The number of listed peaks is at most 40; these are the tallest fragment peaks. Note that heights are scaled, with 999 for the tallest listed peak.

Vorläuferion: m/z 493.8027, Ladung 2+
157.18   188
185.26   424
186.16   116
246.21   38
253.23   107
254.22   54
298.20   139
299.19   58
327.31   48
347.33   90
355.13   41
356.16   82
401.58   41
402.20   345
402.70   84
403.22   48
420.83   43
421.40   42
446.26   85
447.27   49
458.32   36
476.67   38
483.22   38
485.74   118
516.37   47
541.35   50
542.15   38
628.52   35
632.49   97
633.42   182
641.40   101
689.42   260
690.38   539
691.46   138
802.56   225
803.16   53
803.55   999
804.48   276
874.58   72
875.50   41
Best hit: LAIGWVTVK (0.99)
PTMs: none | Elemental formula: C48H79N11O11 | Error: -5.3 ppm | Explained intensity: 39% | Cleavages seen: 6 of 8 | Source protein: Annexin (AB1Y20_001796, A0AB34KEK0) | Protein positions: 724-732 | Protein's organism: Prymnesium parvum | Residues the ladder does not order: L1-A2, V8-K9
Peak labels:
157.18 a2
185.26 b2
246.21 y2
298.20 b3
327.31 a4
347.33 y3
355.13 b4
402.20 y7 2+
446.26 y4
485.74 p-NH3 2+
541.35 b5
632.49 y5
689.42 y6
802.56 y7

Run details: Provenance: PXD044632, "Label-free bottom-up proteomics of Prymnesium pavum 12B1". Species: Prymnesium parvum. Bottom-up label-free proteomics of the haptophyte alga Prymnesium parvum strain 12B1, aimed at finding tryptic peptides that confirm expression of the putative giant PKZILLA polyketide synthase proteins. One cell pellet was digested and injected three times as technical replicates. Conditions of this sample: strain: 12B1; material: lyophilized cell pellet; extract: tryptic peptides (urea/SDS lysate). Proteins were cut into peptides with trypsin. Measured on Orbitrap Fusion (CID). Expect fragment mass errors of up to 0.5 m/z.